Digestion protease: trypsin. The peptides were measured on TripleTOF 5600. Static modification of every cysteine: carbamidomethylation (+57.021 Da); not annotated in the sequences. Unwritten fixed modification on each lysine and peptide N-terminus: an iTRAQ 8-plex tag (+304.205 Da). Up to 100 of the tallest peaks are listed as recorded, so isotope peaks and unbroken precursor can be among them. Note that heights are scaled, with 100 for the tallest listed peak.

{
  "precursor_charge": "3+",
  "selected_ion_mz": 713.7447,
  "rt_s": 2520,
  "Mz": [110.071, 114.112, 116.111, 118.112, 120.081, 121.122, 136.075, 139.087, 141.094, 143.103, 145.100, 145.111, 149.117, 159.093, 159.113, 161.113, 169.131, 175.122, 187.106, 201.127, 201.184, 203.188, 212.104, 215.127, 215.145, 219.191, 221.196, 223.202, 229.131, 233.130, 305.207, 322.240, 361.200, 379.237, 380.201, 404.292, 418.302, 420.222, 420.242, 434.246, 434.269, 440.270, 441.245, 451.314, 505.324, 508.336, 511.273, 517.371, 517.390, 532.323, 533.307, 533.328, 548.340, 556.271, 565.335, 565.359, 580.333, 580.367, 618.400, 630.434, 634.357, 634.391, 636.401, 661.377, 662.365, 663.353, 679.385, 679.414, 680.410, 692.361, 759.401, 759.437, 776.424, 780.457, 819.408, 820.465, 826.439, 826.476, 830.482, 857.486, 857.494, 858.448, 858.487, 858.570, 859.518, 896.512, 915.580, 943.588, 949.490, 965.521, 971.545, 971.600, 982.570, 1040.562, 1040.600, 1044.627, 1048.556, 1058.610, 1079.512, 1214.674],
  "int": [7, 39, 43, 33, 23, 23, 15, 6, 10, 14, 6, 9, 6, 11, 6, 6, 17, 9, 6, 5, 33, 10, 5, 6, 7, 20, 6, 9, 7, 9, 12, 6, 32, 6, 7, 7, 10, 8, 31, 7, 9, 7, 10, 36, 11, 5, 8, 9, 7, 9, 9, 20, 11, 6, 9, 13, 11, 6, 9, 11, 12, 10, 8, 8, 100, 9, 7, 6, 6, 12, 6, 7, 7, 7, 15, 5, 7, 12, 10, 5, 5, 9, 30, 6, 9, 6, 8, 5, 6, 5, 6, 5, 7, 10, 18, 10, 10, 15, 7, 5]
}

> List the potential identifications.
DLEPVLSVGVFNNK
Assignment confidence: near certain

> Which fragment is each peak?
reporter (114.112), reporter (116.111), reporter (118.112), reporter (121.122), b1+ (420.242), y1+ (451.314), a2+ (505.324), b2+ (533.328), y2-NH3+ (548.340), y2+ (565.359), b3+ (662.365), y3+ (679.414), b4+ (759.437), y4+ (826.476), b5+ (858.487), y6-NH3+ (965.521), y6+ (982.570), b7-H2O+ (1040.600), b7+ (1058.610), b9+ (1214.674)

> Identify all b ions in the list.
b1, b2, b3, b4, b5, b7 and b9.

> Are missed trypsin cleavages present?
It has none.

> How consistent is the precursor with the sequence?
The expected m/z is 713.7472, making the error -3.5 ppm.

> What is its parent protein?
Torsin-1A C-terminal domain-containing protein (TOR1B, A0ABI7Y4Z7), residues 335 to 348.